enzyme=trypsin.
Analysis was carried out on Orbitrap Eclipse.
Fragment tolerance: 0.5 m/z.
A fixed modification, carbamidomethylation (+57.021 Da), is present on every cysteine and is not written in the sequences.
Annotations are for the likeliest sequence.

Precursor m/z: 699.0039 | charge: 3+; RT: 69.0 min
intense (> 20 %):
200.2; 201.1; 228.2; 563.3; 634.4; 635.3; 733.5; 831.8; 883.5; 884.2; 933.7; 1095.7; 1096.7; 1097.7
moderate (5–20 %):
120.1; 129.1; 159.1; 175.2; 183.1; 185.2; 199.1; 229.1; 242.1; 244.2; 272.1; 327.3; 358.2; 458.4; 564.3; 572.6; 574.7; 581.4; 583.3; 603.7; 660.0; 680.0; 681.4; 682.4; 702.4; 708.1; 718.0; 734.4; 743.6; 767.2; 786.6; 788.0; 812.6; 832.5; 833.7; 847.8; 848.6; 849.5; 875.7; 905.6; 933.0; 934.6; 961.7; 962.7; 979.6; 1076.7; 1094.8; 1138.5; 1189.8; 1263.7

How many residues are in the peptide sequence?
Residue count: 21.

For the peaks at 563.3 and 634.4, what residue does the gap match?
Difference 71.1, in line with alanine (A) (residue mass 71.0).

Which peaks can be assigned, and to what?
y1: 175.2
y5: 563.3
y6: 634.4
y7: 733.5
y8: 832.5
y10: 1076.7
y11: 1189.8
y15++: 788.0
y16++: 831.8
y18++: 933.7
b13: 1263.7
b16++: 767.2
y2-H2O: 244.2
F immonium: 120.1
y5 M+1: 564.3
y6 M+1: 635.3
y7 M+1: 734.4
y8 M+1: 833.7

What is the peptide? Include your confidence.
{"GDGGFSGAEKLDEVVASDVSR": "99%"}

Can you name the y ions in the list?
y1, y5, y6, y7, y8, y10, y11, y15, y16 and y18.

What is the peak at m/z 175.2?
The ion observed at m/z 175.2 is y1. It represents the last residue (R), charge 1+.

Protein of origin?
PGAP1 family protein (TGME49_205040, S8GDV6), residues 907 to 927.